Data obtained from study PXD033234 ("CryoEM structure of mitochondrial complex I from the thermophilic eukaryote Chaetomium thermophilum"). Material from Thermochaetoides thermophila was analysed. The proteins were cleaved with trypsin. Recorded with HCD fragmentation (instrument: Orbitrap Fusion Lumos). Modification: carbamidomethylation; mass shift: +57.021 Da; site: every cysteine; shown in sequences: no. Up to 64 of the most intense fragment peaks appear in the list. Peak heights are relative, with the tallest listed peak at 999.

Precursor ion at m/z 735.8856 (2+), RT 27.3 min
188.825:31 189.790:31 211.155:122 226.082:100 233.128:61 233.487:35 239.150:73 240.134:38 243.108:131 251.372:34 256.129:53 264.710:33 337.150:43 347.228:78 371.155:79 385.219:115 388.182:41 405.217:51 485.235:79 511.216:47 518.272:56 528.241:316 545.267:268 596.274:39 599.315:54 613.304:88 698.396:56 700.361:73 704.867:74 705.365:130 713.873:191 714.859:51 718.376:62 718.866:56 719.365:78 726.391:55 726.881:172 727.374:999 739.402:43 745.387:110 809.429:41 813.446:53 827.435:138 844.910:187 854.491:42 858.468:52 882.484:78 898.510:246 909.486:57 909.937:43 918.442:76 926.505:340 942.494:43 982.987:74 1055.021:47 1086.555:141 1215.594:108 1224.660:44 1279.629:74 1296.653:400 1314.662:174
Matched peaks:
y5	545.267
y7	745.387
y8	858.468
y10	1086.555
y11	1215.594
y12	1314.662
b3	385.219
b5	613.304
b6	726.391
b7	827.435
b8	926.505
b12	1296.653
y5-NH3	528.241
b2-NH3	239.150
b5-NH3	596.274
b7-H2O	809.429
b7-H2O++	405.217
b8-NH3	909.486
b12-NH3	1279.629
a6	698.396
a8	898.510
prec-H2O++	726.881
prec-NH3++	727.374
int. PGT	256.129
int. PGTD	371.155
Proposed peptides:
1. RVENNITVPGTDR - 99%
Mods: none
Precursor mass error: -1.4 ppm
Matched intensity: 63%
Protein match: P-type Na(+) transporter (CTHT_0030720, G0S451)
Position in protein: 181-193
Organism: Chaetomium thermophilum
Neutral mass: 1469.757 Da